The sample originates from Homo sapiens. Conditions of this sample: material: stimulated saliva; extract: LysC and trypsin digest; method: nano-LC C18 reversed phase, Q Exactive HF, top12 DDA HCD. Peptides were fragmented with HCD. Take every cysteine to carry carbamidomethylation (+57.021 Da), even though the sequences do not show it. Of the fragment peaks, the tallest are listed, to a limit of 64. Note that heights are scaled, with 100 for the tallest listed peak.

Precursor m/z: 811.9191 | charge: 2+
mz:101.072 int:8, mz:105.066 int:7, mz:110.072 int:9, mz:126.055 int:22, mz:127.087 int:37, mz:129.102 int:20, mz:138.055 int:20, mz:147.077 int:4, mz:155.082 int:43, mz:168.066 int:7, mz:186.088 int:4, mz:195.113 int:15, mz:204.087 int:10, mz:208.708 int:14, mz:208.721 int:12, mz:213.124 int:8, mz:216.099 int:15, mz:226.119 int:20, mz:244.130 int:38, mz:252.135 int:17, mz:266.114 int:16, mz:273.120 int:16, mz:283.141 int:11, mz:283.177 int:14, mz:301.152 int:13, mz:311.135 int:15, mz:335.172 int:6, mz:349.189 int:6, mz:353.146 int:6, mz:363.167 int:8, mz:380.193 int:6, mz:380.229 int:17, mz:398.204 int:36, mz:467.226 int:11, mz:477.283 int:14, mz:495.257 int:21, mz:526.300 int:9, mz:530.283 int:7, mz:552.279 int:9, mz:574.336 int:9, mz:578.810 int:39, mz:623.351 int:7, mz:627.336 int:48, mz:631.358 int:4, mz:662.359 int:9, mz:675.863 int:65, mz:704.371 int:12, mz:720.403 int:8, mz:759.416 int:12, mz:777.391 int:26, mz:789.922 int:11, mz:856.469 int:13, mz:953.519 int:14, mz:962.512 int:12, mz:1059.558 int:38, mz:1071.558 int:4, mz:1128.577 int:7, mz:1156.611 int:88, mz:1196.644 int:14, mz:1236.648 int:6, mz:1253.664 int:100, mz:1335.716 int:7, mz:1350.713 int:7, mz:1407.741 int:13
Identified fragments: 101.07 [immonium Q]; 127.09 [internal GP-CO]; 155.08 [internal GP]; 186.09 [y2-H2O]; 195.11 [internal PP]; 216.10 [b2]; 226.12 [internal PQ]; 252.14 [internal GPP]; 273.12 [b3]; 283.14 [y3-H2O]; 283.18 [internal PGK]; 301.15 [y3]; 349.19 [internal GPPP]; 353.15 [b4-NH3]; 380.19 [y4-H2O]; 380.23 [internal PPGK]; 398.20 [y4]; 467.23 [b5]; 477.28 [internal PPPGK]; 495.26 [y5]; 530.28 [y11^2]; 552.28 [y6]; 574.34 [internal PPPPGK]; 578.81 [y12^2]; 627.34 [y13^2]; 675.86 [y14^2]; 704.37 [y15^2]; 777.39 [y8]; 962.51 [y10]; 1059.56 [y11]; 1071.56 [b11]; 1128.58 [b12]; 1156.61 [y12]; 1236.65 [y13-NH3]; 1253.66 [y13]; 1350.71 [y14]; 1407.74 [y15]
Potential peptides: {"SQGPPPPGKPQGPPPQG": 0.99}
Matched intensity: 72%
Bonds covered: 11 of 16
Observed mass: 1621.824 Da